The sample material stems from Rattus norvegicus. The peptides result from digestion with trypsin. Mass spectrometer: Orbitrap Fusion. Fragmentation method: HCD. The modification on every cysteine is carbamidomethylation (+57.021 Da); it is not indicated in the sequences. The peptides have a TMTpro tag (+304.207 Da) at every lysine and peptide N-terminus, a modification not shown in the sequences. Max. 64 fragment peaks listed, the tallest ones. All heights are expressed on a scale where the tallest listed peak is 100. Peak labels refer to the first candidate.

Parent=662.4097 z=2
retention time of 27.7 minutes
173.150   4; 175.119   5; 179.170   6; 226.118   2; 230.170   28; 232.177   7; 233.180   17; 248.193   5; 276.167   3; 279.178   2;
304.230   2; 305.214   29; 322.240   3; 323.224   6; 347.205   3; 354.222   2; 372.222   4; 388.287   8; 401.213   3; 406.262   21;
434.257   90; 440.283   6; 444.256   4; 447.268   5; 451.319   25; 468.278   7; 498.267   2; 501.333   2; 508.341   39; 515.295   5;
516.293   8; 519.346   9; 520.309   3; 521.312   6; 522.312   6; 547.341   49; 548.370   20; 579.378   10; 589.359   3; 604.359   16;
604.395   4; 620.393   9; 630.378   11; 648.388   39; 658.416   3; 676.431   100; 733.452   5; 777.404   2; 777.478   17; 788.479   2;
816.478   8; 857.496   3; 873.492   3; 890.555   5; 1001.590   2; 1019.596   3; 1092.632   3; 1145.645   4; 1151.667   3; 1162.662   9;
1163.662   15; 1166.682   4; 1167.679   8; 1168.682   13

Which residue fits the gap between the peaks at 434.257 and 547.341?
The two peaks differ by 113.084; this matches leucine or isoleucine (L/I), residue mass 113.084.

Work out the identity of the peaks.
676.431,y4
434.257,b1
547.341,b2
648.388,b3
508.341,y2
305.214,cleaved tag
451.319,y1
406.262,a1
777.478,y5
630.378,b3-H2O
579.378,y3
519.346,a2
620.393,a3
816.478,b5
890.555,y6
873.492,b6
658.416,y4-H2O
788.479,a5
226.118,int(PAG)

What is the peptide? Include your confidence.
ELTPAGK (99%)

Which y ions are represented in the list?
y1, y2, y3, y4, y5 and y6.

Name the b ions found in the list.
b1, b2, b3, b5 and b6.